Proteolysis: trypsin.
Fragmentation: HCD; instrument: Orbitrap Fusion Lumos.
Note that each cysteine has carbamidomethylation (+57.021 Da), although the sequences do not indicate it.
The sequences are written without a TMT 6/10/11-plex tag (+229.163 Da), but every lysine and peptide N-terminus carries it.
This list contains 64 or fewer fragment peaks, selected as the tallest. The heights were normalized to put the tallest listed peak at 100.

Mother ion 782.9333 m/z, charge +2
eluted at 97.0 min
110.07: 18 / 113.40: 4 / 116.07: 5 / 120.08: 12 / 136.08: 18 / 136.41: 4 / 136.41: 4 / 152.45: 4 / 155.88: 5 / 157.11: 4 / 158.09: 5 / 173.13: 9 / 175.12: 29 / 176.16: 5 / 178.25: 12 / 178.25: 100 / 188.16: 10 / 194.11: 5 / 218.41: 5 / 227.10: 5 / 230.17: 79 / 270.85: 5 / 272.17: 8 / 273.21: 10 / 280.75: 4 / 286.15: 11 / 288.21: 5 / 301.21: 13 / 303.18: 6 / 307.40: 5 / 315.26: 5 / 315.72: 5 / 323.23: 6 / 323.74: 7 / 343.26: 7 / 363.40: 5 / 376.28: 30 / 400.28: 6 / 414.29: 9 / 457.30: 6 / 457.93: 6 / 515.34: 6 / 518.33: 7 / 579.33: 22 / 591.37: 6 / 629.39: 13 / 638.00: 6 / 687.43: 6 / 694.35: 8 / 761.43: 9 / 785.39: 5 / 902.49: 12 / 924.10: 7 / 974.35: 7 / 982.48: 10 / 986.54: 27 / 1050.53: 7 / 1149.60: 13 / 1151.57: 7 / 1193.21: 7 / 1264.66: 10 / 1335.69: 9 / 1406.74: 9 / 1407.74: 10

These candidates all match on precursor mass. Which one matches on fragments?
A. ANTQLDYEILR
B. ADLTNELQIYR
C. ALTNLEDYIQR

Best fit: C

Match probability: 0.99
Marked peaks:
ion	m/z
intact tag	230.17
y1	175.12
b7	986.54
y4	579.33
imm. Y	136.08
b4	629.39
b8	1149.60
b1	301.21
y2-NH3	286.15
y10	1264.66
a1	273.21
b2	414.29
y5	694.35
y9	1151.57
y8	1050.53
b3	515.34
y2	303.18
y1-NH3	158.09
y1-H2O	157.11